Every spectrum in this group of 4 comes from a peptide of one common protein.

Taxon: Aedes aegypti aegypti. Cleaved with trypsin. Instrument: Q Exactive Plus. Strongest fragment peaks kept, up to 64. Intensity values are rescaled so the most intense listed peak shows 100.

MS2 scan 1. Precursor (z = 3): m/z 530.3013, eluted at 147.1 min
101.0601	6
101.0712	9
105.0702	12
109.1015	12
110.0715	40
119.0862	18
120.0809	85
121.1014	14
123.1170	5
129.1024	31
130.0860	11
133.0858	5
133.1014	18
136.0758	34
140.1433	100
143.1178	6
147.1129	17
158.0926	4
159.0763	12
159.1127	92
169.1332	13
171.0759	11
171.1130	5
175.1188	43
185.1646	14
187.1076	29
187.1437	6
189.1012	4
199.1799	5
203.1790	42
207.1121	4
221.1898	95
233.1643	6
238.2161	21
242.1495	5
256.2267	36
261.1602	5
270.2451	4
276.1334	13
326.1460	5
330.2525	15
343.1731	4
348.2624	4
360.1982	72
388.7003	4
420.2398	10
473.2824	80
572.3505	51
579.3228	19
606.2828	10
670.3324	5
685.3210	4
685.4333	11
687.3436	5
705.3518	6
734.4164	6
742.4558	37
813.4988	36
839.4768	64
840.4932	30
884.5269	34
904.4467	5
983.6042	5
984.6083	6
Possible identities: {"SVGSFQVAAGLVLGQR": "probable, 90%"}
Matched peaks:
mz,ion
101.0712,immonium Q
120.0809,immonium F
143.1178,int. VA-CO
158.0926,y1-NH3
159.1127,a2
171.1130,int. VA
175.1188,y1
187.1076,b2
242.1495,int. VAA
276.1334,int. FQ
343.1731,y3-NH3
360.1982,y3
473.2824,y4
572.3505,y5
606.2828,b6
685.4333,y6
687.3436,b7-H2O
705.3518,b7
742.4558,y7
813.4988,y8
884.5269,y9
904.4467,b10
983.6042,y10
984.6083,y10 iso1

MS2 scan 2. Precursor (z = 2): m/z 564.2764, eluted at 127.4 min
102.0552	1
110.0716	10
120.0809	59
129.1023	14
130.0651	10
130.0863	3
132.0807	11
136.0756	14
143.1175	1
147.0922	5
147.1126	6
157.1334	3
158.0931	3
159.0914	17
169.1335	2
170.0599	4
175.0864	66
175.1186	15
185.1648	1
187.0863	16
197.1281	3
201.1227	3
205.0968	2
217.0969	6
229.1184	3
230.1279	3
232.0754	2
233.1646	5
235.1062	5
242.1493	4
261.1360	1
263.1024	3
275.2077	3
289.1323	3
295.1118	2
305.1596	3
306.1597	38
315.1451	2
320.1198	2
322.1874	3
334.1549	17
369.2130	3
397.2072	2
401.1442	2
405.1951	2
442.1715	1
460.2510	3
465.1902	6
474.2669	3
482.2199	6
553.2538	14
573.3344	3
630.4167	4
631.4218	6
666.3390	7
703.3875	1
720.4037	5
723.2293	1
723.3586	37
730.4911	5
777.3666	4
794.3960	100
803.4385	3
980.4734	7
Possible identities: {"FWAGLAC[Carbamidomethyl]FR": "confident, 99%"}
Matched peaks:
mz,ion
120.0809,immonium F
158.0931,y1-NH3
159.0914,immonium W
175.1186,y1
232.0754,int. AC[Carbamidomethyl]
242.1493,int. AGL
305.1596,y2-NH3
306.1597,a2
315.1451,int. WAG
322.1874,y2
334.1549,b2
405.1951,b3
465.1902,y3-NH3
482.2199,y3
553.2538,y4
666.3390,y5
723.3586,y6
777.3666,y7-NH3
794.3960,y7
980.4734,y8

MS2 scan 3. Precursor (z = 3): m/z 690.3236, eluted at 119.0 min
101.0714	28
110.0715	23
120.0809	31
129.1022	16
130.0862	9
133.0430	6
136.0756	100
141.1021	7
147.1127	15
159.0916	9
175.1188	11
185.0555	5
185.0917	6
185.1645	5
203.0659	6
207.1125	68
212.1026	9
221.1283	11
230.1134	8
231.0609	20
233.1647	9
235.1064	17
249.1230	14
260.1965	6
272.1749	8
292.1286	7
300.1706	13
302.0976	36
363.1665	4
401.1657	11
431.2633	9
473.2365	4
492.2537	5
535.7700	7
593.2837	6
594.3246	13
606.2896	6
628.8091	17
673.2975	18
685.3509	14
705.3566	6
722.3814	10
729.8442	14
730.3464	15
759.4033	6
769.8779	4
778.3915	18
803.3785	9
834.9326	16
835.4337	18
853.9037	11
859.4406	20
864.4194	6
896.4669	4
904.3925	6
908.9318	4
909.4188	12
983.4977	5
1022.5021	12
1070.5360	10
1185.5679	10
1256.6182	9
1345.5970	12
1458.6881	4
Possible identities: {"AYQTFLC[Carbamidomethyl]YYHQYGNLK": "confident, 99%"}
Matched peaks:
mz,ion
101.0714,immonium Q
110.0715,immonium H
120.0809,immonium F
129.1022,y1-H2O
130.0862,y1-NH3
133.0430,immonium C(cam)
136.0756,immonium Y
147.1127,y1
207.1125,a2
212.1026,int. QT-H2O
221.1283,int. TF-CO
230.1134,int. QT
235.1064,b2
249.1230,int. TF
260.1965,y2
292.1286,int. YQ
363.1665,b3
431.2633,y4
593.2837,y9^2+
594.3246,y5
673.2975,y10^2+
705.3566,y6-NH3
722.3814,y6
729.8442,y11^2+
730.3464,y11^2+ iso1
803.3785,y12^2+
853.9037,y13^2+
859.4406,y7
908.9318,y14-H2O^2+
909.4188,y14-NH3^2+
1022.5021,y8
1185.5679,y9
1345.5970,y10
1458.6881,y11

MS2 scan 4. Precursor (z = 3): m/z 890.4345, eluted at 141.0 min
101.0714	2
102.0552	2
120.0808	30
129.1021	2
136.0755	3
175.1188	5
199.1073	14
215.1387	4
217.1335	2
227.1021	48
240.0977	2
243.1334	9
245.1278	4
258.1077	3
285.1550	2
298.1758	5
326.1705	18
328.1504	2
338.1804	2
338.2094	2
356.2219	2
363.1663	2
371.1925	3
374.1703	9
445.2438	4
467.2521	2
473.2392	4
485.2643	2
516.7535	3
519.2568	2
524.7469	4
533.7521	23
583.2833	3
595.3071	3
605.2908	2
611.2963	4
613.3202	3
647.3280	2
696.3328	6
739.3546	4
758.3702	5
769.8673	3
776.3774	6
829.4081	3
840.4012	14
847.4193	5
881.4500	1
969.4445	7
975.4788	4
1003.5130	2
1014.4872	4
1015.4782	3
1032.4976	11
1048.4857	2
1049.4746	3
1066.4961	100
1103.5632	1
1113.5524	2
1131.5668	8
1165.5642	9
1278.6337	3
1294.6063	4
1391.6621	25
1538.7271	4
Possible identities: {"ELLEQYAQGVFPEVPETQC[Carbamidomethyl]LYR": "confident, 99%"}
Matched peaks:
mz,ion
101.0714,immonium Q
102.0552,a1
120.0808,immonium F
136.0755,immonium Y
175.1188,y1
199.1073,int. PE-CO
215.1387,a2
217.1335,int. FP-CO
227.1021,int. PE
240.0977,int. EQ-H2O
243.1334,b2
245.1278,int. FP
258.1077,int. EQ
285.1550,int. QGV
326.1705,int. PEV
328.1504,int. PET
338.1804,y2
338.2094,b3-H2O
363.1663,int. QYA
371.1925,int. LEQ
374.1703,int. FPE
467.2521,b4-H2O
473.2392,int. VFPE
485.2643,b4
524.7469,y8-H2O^2+
533.7521,y8^2+
583.2833,y9^2+
595.3071,b5-H2O
611.2963,y4
613.3202,b5
696.3328,y11^2+
739.3546,y5
758.3702,b6-H2O
769.8673,y12^2+
776.3774,b6
829.4081,b7-H2O
840.4012,y6
847.4193,b7
969.4445,y7
975.4788,b8
1014.4872,b9-H2O
1015.4782,b9-NH3
1032.4976,b9
1048.4857,y8-H2O
1049.4746,y8-NH3
1066.4961,y8
1113.5524,b10-H2O
1131.5668,b10
1165.5642,y9
1278.6337,b11
1294.6063,y10
1391.6621,y11
1538.7271,y12

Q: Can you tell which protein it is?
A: AAEL006398-PA (AaeL_AAEL006398, Q176E3).

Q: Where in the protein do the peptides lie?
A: AYQTFLCYYHQYGNLK (137-152), ELLEQYAQGVFPEVPETQCLYR (181-202), FWAGLACFR (257-265), SVGSFQVAAGLVLGQR (273-288).

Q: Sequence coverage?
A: Together they cover 63 out of 336 residues (19%).